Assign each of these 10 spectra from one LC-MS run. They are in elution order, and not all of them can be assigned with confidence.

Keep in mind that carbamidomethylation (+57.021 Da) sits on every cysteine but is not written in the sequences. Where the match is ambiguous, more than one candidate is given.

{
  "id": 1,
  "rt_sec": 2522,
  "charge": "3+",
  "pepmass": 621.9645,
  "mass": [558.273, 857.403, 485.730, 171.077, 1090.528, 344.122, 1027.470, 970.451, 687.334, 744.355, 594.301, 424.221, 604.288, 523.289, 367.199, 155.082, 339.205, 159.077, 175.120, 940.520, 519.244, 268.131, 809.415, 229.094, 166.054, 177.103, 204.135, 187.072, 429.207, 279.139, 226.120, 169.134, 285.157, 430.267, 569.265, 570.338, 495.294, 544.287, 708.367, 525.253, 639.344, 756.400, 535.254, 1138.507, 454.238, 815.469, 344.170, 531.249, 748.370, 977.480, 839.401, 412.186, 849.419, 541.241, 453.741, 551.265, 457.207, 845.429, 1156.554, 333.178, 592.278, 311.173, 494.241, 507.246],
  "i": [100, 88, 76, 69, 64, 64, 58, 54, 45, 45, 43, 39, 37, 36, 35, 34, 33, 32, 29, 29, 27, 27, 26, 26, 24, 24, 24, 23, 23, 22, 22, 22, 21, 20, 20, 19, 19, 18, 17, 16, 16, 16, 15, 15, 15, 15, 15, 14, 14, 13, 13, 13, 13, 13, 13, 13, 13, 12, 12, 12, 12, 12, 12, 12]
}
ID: GEP[Oxidation]GPVGVQGP[Oxidation]P[Oxidation]GPAGEEGK
How sure: very low, 35%
Annotation:
- 857.403: y9
- 485.730: y10++
- 1027.470: y11
- 970.451: y10
- 687.334: y7
- 744.355: y8
- 424.221: internal P[Oxidation]GPVG
- 523.289: internal P[Oxidation]GPVGV
- 367.199: internal P[Oxidation]GPV
- 159.077: a2
- 519.244: y5
- 268.131: internal P[Oxidation]GP
- 204.135: y2
- 187.072: b2
- 429.207: y9++
- 226.120: internal GPA
- 285.157: internal GVQ
- 569.265: y12-H2O++
- 535.254: b6-H2O
- 1138.507: y12-NH3
- 344.170: y7++
- 412.186: internal QGP[Oxidation]P[Oxidation]
- 333.178: y3
- 592.278: b7-H2O
- 311.173: internal GPVG

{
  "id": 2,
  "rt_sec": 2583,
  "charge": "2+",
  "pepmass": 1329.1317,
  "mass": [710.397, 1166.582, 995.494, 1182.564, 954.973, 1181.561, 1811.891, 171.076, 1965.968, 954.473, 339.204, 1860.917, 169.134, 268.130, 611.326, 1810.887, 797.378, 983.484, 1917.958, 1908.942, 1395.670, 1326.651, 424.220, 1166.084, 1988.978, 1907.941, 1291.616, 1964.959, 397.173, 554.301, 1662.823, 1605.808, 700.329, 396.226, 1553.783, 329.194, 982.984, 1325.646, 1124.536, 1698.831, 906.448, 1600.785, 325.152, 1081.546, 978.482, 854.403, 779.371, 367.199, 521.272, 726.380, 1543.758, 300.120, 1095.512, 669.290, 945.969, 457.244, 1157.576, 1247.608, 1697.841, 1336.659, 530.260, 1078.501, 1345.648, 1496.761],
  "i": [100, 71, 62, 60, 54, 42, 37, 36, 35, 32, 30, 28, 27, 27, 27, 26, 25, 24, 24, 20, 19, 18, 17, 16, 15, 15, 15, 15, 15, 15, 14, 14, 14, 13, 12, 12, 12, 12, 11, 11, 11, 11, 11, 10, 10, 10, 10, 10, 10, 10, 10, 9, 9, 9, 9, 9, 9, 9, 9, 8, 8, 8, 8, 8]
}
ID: GPP[Oxidation]GESGAAGPTGPIGSRGPSGPP[Oxidation]GPDGNK
How sure: very low, 35%
Close rivals: GP[Oxidation]PGESGAAGPTGPIGSRGPSGPP[Oxidation]GPDGNK - very low, 5%
The fragments leave the site open.
Annotation, assuming the first:
- 1860.917: b22
- 268.130: b3
- 797.378: y8
- 1917.958: y21
- 1395.670: y15
- 1988.978: y22
- 1291.616: y29-H2O++
- 397.173: internal PP[Oxidation]GE
- 1662.823: y18
- 1605.808: y17
- 700.329: y7
- 1698.831: b20-H2O
- 325.152: b4
- 854.403: y9
- 779.371: y8-H2O
- 300.120: internal P[Oxidation]GE
- 1095.512: y12
- 669.290: b8
- 530.260: y5

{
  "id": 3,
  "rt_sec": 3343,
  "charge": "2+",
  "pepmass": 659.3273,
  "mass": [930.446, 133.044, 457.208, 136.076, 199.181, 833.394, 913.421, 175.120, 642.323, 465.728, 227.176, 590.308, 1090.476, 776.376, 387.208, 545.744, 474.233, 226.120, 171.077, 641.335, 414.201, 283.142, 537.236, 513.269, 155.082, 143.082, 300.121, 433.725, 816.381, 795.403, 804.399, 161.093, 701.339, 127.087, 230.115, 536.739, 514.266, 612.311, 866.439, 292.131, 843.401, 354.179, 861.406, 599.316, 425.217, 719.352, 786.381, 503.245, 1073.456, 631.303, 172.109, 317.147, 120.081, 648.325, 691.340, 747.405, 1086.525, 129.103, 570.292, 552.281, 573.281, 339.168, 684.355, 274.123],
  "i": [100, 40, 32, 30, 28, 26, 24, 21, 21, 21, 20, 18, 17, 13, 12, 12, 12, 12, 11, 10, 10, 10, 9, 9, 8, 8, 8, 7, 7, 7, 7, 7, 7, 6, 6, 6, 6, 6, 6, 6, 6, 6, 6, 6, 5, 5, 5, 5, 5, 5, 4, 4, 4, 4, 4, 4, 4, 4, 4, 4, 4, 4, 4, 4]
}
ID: AGYPTGTGVGPQAAA
How sure: moderate, 80%
Annotation:
- 136.076: immonium Y
- 143.082: y2-H2O
- 804.399: b9
- 161.093: y2
- 514.266: y6
- 292.131: b3
- 843.401: b10-H2O
- 861.406: b10
- 786.381: b9-H2O
- 1086.525: b12
- 274.123: b3-H2O

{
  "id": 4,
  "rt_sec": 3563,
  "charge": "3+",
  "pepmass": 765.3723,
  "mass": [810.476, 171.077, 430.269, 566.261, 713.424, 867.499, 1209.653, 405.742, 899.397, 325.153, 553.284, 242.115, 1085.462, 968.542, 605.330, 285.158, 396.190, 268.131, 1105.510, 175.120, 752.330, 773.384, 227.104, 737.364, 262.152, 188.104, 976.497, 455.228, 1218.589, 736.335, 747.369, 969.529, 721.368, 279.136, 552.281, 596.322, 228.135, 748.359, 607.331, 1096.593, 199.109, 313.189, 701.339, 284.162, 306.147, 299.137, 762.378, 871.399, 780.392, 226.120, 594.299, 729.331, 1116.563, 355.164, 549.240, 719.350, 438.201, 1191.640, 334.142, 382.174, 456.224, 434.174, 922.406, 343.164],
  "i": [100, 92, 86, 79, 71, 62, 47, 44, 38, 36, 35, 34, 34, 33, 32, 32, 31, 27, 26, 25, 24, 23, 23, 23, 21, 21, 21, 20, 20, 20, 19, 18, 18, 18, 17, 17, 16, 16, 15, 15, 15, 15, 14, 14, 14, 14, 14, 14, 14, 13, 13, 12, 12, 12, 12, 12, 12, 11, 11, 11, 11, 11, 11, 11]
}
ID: GEP[Oxidation]GPP[Oxidation]GQP[Oxidation]GYP[Oxidation]GATGPP[Oxidation]GLP[Oxidation]GIK
How sure: very low, 35%
Annotation:
- 810.476: y8
- 430.269: y4
- 566.261: internal P[Oxidation]GPP[Oxidation]GQ
- 713.424: y7
- 867.499: y9
- 1209.653: y13
- 405.742: y8++
- 325.153: internal GPP[Oxidation]G
- 242.115: internal P[Oxidation]GA
- 1085.462: b11
- 968.542: y10
- 605.330: y13++
- 396.190: internal PP[Oxidation]GQ
- 268.131: internal P[Oxidation]GP
- 752.330: b8
- 596.322: y13-H2O++
- 284.162: internal P[Oxidation]GL
- 299.137: internal P[Oxidation]GQ
- 549.240: b6-H2O
- 438.201: internal P[Oxidation]GPP[Oxidation]G
- 1191.640: y13-H2O
- 334.142: internal P[Oxidation]GY
- 922.406: b10
- 343.164: internal P[Oxidation]GAT

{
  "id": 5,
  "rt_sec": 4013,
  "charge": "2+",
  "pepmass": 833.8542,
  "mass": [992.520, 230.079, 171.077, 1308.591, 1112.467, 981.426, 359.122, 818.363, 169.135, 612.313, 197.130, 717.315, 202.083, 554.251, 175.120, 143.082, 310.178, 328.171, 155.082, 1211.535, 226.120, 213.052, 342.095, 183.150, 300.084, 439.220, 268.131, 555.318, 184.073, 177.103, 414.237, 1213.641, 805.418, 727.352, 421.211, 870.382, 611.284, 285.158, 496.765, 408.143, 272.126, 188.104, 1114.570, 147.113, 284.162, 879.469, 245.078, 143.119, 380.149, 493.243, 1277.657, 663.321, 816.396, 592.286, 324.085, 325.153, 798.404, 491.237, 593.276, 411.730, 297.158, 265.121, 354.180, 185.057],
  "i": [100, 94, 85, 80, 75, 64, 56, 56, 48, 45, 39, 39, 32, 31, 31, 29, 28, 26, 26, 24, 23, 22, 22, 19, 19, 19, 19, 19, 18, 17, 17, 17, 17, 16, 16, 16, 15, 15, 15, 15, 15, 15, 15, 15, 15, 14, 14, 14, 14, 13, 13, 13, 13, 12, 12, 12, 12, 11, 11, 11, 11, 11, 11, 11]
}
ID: N[Deamidated]NEPVMYTYDEYK
How sure: low, 55%
Close rivals: NN[Deamidated]EPVMYTYDEYK - low, 45%
The fragments leave the site open.
Species: Homo sapiens
Annotation, assuming the first:
- 230.079: b2
- 1308.591: y10
- 1112.467: y8
- 981.426: y7
- 359.122: b3
- 818.363: y6
- 169.135: internal PV-CO
- 197.130: internal PV
- 717.315: y5
- 202.083: a2
- 554.251: y4
- 310.178: y2
- 328.171: internal PVM
- 1211.535: y9
- 213.052: b2-NH3
- 342.095: b3-NH3
- 439.220: y3
- 421.211: y3-H2O
- 408.143: internal YDE
- 147.113: y1
- 245.078: internal DE
- 380.149: internal TYD
- 592.286: internal PVMYT
- 491.237: internal PVMY
- 265.121: internal YT

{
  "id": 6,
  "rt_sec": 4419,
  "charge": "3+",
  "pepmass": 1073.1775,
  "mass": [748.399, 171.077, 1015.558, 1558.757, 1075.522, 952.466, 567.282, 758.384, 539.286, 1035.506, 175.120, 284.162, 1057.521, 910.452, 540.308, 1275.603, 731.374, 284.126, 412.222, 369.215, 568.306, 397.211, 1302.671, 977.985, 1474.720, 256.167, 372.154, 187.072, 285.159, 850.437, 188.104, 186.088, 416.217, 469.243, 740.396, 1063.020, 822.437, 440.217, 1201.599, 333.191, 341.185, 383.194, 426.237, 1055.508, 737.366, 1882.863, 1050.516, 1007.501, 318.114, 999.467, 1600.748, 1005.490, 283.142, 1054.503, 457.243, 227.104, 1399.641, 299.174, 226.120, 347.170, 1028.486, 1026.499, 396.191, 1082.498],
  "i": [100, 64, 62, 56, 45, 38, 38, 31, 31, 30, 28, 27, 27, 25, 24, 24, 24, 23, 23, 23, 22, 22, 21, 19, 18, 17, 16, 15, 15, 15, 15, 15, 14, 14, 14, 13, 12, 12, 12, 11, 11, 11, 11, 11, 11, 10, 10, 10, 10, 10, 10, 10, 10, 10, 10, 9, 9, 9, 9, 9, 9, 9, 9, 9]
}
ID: EGPVGVPGDPGEAGPIGPKGYRGDEGPPGSEGAR with an M+2 precursor
How sure: low, 60%
Annotation:
- 539.286: b6
- 175.120: y1
- 284.126: b3
- 412.222: a5
- 187.072: b2
- 440.217: b5
- 383.194: b4

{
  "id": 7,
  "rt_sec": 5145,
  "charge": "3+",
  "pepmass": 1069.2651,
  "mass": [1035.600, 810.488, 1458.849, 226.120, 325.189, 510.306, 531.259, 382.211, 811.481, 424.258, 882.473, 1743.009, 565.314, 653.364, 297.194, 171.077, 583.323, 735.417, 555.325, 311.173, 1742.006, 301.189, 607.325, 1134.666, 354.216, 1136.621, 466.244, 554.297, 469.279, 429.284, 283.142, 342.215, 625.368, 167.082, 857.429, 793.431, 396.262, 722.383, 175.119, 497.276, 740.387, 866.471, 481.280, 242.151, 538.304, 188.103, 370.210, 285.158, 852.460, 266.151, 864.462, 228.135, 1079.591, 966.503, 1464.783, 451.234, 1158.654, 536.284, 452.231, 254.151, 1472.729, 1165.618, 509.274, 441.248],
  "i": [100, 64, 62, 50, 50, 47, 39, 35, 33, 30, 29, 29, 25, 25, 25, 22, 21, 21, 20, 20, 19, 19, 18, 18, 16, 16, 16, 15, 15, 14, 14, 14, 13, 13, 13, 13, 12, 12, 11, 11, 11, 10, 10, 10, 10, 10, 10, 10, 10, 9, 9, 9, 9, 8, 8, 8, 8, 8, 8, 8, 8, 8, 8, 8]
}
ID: AGAGLGGVP[Oxidation]GVGGLGVSAAPSVPGAVVPQPGAGVKPGK
How sure: low, 40%
Annotation:
- 1035.600: y11
- 810.488: y9
- 1458.849: y16
- 226.120: internal PGA
- 325.189: internal VPQ
- 510.306: internal PGAGVK
- 382.211: internal PGAGV
- 424.258: internal VVPQ
- 1743.009: y19 isotope
- 565.314: b8-H2O
- 583.323: b8
- 555.325: a8
- 1742.006: y19
- 301.189: y3
- 1134.666: y12
- 1136.621: b15
- 466.244: b7-H2O
- 429.284: y4
- 283.142: internal QPG
- 342.215: a5
- 497.276: internal P[Oxidation]GVGGL
- 242.151: internal AGL
- 370.210: b5
- 285.158: internal GLGG
- 852.460: b11
- 228.135: internal GLG
- 1079.591: b14
- 966.503: b13
- 1464.783: b19
- 451.234: internal PQPGA
- 254.151: internal VPG
- 509.274: internal PSVPGA

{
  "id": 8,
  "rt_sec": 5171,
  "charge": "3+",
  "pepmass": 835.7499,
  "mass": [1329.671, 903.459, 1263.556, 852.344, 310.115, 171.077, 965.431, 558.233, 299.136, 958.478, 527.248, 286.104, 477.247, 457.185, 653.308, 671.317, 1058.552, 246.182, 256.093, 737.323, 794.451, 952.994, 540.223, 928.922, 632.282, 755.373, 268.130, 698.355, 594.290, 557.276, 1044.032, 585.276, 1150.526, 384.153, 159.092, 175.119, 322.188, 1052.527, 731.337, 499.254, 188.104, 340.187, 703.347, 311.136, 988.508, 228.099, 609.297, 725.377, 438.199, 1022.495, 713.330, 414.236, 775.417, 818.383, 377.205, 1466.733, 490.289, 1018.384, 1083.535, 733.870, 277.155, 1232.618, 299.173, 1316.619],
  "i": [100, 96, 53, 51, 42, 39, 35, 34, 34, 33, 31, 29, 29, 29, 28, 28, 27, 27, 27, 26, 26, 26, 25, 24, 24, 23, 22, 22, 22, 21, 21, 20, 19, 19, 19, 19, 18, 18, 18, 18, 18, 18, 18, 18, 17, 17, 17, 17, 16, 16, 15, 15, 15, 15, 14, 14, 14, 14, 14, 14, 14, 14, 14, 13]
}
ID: DGTQQAVPLEHPSSPWGLN[Deamidated]LTEK
How sure: high, 95%
Species: Homo sapiens
Annotation:
- 1329.671: y12
- 903.459: y16++
- 477.247: internal PLEH
- 1058.552: y9
- 256.093: b3-H2O
- 952.994: y17++
- 1044.032: y19-NH3++
- 384.153: b4-H2O
- 159.092: immonium W
- 340.187: internal PLE
- 988.508: y18++
- 775.417: y7
- 377.205: y3
- 1466.733: y13
- 490.289: y4
- 733.870: y13++
- 1232.618: y11
- 299.173: internal QAV

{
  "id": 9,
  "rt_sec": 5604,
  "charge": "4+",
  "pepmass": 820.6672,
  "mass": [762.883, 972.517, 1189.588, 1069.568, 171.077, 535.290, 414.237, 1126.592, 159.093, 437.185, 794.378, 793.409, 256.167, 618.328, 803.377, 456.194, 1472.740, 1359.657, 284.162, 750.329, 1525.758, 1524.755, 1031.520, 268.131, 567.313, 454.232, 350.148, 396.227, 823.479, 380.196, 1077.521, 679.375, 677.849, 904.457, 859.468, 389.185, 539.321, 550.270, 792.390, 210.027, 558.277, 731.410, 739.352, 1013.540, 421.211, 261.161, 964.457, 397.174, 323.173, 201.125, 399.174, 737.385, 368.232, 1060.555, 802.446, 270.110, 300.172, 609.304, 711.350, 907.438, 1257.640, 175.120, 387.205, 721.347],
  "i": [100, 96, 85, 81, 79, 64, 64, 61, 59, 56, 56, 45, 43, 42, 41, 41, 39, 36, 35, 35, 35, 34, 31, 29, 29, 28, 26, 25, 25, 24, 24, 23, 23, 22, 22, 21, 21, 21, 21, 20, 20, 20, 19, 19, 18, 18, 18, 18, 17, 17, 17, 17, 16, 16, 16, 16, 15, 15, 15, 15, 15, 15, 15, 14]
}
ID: GP[Oxidation]IGAPGIGGPP[Oxidation]GEP[Oxidation]GLP[Oxidation]GIP[Oxidation]GPMGPP[Oxidation]GAIGFPGP[Oxidation]K
How sure: moderate, 65%
Close rivals: GP[Oxidation]IGAPGIGGPP[Oxidation]GEP[Oxidation]GLP[Oxidation]GIPGPM[Oxidation]GPP[Oxidation]GAIGFP[Oxidation]GPK - very low, 5%
The fragments leave the site open.
Annotation, assuming the first:
- 762.883: y16++
- 972.517: y10
- 1189.588: b14
- 1069.568: y11
- 171.077: b2
- 535.290: y11++
- 414.237: y4
- 1126.592: y12
- 159.093: y3++
- 256.167: a3
- 618.328: y6
- 456.194: internal P[Oxidation]GPMG
- 1472.740: b17
- 1359.657: b16
- 284.162: b3
- 1525.758: y16 isotope
- 1524.755: y16
- 268.131: internal GPP[Oxidation]
- 567.313: internal P[Oxidation]GLP[Oxidation]GI
- 454.232: internal P[Oxidation]GLP[Oxidation]G
- 396.227: y4-H2O
- 679.375: b8
- 677.849: y14++
- 904.457: y19++
- 859.468: y9
- 731.410: y7
- 397.174: internal PP[Oxidation]GE
- 323.173: b4-H2O
- 399.174: internal P[Oxidation]GPM
- 1060.555: b13
- 802.446: y8
- 1257.640: y13

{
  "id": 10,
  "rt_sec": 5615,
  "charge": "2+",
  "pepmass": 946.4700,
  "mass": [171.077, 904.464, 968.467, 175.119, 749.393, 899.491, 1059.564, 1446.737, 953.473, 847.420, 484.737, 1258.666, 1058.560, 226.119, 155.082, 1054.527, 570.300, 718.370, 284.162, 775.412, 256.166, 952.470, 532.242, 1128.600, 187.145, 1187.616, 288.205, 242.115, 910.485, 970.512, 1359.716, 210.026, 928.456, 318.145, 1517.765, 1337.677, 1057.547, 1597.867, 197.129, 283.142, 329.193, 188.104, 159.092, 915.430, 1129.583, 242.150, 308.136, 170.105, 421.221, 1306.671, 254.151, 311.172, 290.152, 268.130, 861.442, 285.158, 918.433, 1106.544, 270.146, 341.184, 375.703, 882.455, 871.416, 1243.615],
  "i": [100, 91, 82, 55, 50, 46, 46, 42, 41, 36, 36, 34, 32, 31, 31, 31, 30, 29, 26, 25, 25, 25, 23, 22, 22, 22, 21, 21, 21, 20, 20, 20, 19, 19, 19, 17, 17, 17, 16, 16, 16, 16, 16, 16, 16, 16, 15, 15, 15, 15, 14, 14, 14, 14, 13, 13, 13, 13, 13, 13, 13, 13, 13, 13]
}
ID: N[Deamidated]TSAASTAQLVEATEELR
How sure: high, 90%
Species: Homo sapiens
Annotation:
- 175.119: y1
- 1059.564: y9
- 1446.737: y13
- 847.420: y7
- 1258.666: y11
- 718.370: y6
- 1187.616: y10
- 288.205: y2
- 1359.716: y12
- 928.456: y8-H2O
- 1517.765: y14

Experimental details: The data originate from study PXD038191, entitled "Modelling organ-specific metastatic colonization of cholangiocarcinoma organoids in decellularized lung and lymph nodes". The sample derives from Homo sapiens. Sample conditions: material: decellularized lung tissue. The proteins underwent trypsin digestion. Instrument: Orbitrap Fusion Lumos (fragmentation by HCD).